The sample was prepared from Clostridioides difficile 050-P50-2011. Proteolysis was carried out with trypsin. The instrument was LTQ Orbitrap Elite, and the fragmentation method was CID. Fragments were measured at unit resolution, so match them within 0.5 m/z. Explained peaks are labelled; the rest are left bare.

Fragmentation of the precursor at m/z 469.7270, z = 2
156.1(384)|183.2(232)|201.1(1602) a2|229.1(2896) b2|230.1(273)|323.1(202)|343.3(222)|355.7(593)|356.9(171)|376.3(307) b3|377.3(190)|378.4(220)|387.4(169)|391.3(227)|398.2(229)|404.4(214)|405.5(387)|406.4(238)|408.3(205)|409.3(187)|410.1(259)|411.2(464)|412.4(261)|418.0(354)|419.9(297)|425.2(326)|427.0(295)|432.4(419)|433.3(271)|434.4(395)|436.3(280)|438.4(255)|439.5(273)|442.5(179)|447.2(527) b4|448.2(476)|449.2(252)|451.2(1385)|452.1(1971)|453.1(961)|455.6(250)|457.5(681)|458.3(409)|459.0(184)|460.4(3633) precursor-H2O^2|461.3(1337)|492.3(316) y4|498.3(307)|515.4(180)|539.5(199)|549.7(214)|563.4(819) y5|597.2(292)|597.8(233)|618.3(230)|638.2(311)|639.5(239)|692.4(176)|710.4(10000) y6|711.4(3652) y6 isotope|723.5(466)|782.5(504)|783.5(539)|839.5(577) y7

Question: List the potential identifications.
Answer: VEFADETK
Est. probability: 98%